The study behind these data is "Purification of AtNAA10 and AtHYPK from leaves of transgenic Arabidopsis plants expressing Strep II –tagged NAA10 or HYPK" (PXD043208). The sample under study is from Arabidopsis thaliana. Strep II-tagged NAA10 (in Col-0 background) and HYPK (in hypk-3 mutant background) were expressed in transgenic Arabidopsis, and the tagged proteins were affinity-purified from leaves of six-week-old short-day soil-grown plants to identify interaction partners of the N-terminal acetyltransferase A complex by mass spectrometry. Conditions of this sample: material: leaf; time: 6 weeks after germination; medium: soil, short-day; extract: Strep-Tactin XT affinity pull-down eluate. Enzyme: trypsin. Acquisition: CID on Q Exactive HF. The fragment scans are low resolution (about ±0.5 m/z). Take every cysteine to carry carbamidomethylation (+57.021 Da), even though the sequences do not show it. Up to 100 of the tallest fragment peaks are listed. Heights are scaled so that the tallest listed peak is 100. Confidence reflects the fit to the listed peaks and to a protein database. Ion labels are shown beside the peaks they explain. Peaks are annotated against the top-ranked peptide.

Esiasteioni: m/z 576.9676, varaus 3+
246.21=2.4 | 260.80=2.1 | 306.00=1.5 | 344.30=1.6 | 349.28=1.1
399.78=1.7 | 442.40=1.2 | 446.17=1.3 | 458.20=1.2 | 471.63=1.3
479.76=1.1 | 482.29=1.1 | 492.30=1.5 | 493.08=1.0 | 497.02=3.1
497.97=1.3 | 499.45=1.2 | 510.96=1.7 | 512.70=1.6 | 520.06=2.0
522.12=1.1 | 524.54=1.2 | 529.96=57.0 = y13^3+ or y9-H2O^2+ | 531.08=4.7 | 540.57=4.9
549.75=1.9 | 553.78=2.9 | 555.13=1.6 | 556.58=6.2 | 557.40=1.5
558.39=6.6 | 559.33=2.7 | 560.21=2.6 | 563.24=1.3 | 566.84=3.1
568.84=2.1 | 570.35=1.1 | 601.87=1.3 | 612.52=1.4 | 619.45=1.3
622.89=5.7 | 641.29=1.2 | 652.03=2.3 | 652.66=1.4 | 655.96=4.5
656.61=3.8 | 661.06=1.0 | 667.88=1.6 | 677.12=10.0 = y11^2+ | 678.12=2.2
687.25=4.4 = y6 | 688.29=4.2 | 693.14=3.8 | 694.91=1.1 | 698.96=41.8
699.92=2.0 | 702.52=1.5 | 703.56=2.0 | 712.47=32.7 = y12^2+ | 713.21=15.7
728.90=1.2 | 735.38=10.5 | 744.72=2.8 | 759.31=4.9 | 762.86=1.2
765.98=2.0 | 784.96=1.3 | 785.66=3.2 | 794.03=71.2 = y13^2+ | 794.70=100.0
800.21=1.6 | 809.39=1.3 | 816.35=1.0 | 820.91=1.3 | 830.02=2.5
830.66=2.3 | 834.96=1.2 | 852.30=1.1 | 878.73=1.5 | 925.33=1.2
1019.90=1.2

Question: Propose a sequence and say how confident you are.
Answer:
1) AAYAEM[Oxidation]LYILDPSKK (very high, 98%)

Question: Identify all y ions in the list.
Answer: y6, y11, y12 and y13.

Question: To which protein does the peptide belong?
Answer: N-terminal acetyltransferase A complex auxiliary subunit NAA15 (NAA15, Q8VZM1), residues 767 to 781; number of other genes with the same peptide: 2.

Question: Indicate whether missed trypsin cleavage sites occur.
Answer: 1 left uncut: after K14.